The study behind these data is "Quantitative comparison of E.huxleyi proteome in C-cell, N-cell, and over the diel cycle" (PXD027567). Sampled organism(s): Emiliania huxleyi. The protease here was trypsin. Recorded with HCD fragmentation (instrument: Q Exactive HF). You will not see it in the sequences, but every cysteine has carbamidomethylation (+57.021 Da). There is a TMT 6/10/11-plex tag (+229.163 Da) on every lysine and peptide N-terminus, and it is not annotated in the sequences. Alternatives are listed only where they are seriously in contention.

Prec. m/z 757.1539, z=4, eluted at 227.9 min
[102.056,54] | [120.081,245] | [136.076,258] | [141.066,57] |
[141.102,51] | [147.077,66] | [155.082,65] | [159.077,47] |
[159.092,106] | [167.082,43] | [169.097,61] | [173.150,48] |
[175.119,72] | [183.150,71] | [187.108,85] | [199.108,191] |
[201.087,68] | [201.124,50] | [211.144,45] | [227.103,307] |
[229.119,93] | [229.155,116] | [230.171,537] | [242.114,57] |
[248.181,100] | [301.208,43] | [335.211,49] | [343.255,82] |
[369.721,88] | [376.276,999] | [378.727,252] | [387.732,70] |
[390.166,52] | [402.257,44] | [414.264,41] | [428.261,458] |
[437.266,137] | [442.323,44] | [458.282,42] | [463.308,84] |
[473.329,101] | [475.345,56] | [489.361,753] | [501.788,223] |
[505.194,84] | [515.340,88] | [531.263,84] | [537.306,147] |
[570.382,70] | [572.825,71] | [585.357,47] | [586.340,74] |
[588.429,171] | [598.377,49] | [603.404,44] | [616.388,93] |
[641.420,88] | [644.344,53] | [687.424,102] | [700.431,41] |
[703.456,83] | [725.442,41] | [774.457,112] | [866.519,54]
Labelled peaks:
m/z 376.276: y1
m/z 489.361: y2
m/z 588.429: y3
m/z 703.456: y4
m/z 866.519: y5
m/z 301.208: b1
m/z 402.257: b2
m/z 515.340: b3
m/z 616.388: b4
m/z 687.424: b5
m/z 774.457: b6
m/z 598.377: b4-H2O
m/z 390.166: PEY internal
m/z 505.194: PEYD internal
m/z 102.056: imm. E
m/z 136.076: imm. Y
m/z 230.171: cleaved tag
Candidate sequences: {"ATLTASVEAALASCAEGTPEYDVLK": "highly likely"}
Modifications: only the fixed ones | Chemical formula: C126[13C]8H219N29[15N]2O45S | Calculated mass: 3024.5731 Da | Mass error: +4.4 ppm | Backbone bonds with an ion: 11 of 24 | Protein's organism: Emiliania huxleyi